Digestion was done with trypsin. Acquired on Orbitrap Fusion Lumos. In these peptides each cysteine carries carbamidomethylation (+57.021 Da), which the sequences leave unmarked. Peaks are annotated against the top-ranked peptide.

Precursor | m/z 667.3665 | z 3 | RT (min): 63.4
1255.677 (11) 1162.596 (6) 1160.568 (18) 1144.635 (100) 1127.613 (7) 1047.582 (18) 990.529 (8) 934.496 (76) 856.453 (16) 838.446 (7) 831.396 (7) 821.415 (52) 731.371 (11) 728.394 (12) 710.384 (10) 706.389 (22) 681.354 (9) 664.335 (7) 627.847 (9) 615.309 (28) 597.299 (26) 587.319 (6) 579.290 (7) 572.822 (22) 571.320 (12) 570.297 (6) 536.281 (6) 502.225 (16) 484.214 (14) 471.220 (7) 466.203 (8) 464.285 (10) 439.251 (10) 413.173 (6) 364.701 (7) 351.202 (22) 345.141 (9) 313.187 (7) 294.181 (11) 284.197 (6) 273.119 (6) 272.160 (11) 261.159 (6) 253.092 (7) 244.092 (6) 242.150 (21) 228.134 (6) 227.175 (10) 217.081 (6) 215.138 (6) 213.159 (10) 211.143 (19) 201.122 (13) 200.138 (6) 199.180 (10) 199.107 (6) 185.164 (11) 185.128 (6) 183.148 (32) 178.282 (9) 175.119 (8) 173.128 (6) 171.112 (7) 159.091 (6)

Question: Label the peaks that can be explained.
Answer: 171.112 [IG internal] | 183.148 [PL-CO internal] | 185.128 [AL internal] | 199.180 [LL-CO internal] | 211.143 [PL internal] | 227.175 [LL internal] | 242.150 [LQ internal] | 272.160 [SAL internal] | 273.119 [b4] | 294.181 [y2] | 351.202 [y3] | 413.173 [b6-H2O] | 464.285 [y4] | 471.220 [LDNQ internal] | 484.214 [b7-H2O] | 502.225 [b7] | 572.822 [y10++] | 587.319 [a8] | 597.299 [b8-H2O] | 615.309 [b8] | 627.847 [y11-H2O++] | 681.354 [PLLDNQ internal] | 706.389 [y6] | 710.384 [b9-H2O] | 728.394 [b9] | 821.415 [y7] | 838.446 [b10-H2O] | 856.453 [b10] | 934.496 [y8] | 1047.582 [y9] | 1127.613 [y10-NH3] | 1144.635 [y10] | 1255.677 [y11-NH3]

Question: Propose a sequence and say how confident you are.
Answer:
  AGGSASALLQPLLDNQIGFK [near certain, 99%]

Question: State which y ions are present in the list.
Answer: y2, y3, y4, y6, y7, y8, y9 and y10.